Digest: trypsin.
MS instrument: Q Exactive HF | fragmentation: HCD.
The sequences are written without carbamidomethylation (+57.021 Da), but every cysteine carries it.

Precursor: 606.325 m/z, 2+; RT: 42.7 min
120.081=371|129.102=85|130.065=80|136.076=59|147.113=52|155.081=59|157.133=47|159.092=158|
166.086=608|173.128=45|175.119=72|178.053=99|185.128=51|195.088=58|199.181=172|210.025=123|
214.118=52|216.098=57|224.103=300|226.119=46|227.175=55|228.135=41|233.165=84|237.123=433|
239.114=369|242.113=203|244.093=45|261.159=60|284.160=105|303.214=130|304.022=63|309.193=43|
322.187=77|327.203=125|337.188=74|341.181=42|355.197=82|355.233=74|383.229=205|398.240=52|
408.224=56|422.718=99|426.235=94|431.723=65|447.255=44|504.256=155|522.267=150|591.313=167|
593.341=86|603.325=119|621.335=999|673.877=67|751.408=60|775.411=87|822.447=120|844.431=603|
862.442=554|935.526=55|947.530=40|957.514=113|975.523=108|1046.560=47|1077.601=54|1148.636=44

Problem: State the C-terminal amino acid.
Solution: Phenylalanine (F)

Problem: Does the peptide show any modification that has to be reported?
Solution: No, none to report.

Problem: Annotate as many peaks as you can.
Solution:
- 166.09: y1 +F
- 237.12: y2 +A
- 591.31: y6
- 239.11: b2 +TH
- 522.27: b5 +PSV
- 621.34: b6 +V
- 775.41: b8 +PG
- 862.44: b9 +S
- 431.72: b9 2+
- 975.52: b10 +I
- 1046.56: b11 +A
- 504.26: b5-H2O
- 603.33: b6-H2O
- 844.43: b9-H2O
- 422.72: b9-H2O 2+
- 957.51: b10-H2O
- 593.34: a6
- 947.53: a10
- 155.08: internal PG
- 157.13: internal IA-CO
- 185.13: internal IA
- 224.10: internal PGS-H2O
- 242.11: internal PGS
- 284.16: internal PSV
- 341.18: internal VPGS
- 355.20: internal PGSI
- 383.23: internal PSVV
- 426.24: internal PGSIA
- 120.08: immonium F

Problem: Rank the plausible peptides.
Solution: THPSVVPGSIAF - almost certain

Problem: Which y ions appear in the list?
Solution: y1, y2 and y6.

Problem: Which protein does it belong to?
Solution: Vesicle-fusing ATPase (NSF, P46459), residues 51 to 62.